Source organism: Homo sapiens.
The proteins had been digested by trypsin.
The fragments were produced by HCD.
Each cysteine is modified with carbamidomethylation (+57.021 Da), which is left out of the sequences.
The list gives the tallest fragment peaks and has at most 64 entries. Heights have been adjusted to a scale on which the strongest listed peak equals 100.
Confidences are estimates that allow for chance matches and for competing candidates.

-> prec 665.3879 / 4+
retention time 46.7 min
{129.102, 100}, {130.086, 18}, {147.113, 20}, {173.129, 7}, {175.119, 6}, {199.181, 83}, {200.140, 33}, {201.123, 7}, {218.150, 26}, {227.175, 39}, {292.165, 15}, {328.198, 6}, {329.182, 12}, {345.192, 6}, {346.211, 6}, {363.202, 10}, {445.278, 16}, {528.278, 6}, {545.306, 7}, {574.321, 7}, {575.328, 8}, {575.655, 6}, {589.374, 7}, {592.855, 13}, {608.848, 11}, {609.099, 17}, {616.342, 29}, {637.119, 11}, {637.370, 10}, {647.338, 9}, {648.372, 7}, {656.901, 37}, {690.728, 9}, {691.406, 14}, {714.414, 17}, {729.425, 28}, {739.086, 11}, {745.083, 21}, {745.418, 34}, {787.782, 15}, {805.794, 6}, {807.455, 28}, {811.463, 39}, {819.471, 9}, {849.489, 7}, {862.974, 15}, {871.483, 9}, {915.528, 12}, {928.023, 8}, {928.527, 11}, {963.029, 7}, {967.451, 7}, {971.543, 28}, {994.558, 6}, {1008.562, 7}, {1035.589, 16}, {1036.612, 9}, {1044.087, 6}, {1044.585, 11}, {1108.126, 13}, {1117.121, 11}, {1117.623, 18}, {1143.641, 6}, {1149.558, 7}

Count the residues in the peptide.
22 amino acid residues.

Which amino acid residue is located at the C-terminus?
It is lysine (K).

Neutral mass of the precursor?
The m/z less the proton mass (1.00728), all multiplied by 4, is 2657.522 Da.

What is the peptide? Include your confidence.
LLAKYKSLQWDKVLRLEEVQAK
Conf.: 99%

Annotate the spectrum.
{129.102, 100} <y1-18>, {130.086, 18} <y1-17>, {147.113, 20} <y1>, {173.129, 7} <?>, {175.119, 6} <?>, {199.181, 83} <a2>, {200.140, 33} <y2-18>, {201.123, 7} <y2-17>, {218.150, 26} <y2>, {227.175, 39} <b2>, {292.165, 15} <int(KY)>, {328.198, 6} <y3-18>, {329.182, 12} <y3-17>, {345.192, 6} <?>, {346.211, 6} <y3>, {363.202, 10} <int(AKY)>, {445.278, 16} <y4>, {528.278, 6} <int(RLEE)>, {545.306, 7} <?>, {574.321, 7} <y5>, {575.328, 8} <?>, {575.655, 6} <?>, {589.374, 7} <b5>, {592.855, 13} <y10^2>, {608.848, 11} <y20^4>, {609.099, 17} <y20^4 13C>, {616.342, 29} <?>, {637.119, 11} <y21^4>, {637.370, 10} <y21^4 13C>, {647.338, 9} <?>, {648.372, 7} <?>, {656.901, 37} <y11^2>, {690.728, 9} <y17^3>, {691.406, 14} <?>, {714.414, 17} <y12^2>, {729.425, 28} <?>, {739.086, 11} <?>, {745.083, 21} <y18^3>, {745.418, 34} <y18^3 13C>, {787.782, 15} <y19^3>, {805.794, 6} <?>, {807.455, 28} <y13^2>, {811.463, 39} <y20^3>, {819.471, 9} <?>, {849.489, 7} <?>, {862.974, 15} <y14-17^2>, {871.483, 9} <y14^2>, {915.528, 12} <?>, {928.023, 8} <y15^2>, {928.527, 11} <y15^2 13C>, {963.029, 7} <y16-17^2>, {967.451, 7} <?>, {971.543, 28} <y16^2>, {994.558, 6} <?>, {1008.562, 7} <?>, {1035.589, 16} <y17^2>, {1036.612, 9} <?>, {1044.087, 6} <?>, {1044.585, 11} <?>, {1108.126, 13} <y18-18^2>, {1117.121, 11} <y18^2>, {1117.623, 18} <y18^2 13C>, {1143.641, 6} <?>, {1149.558, 7} <?>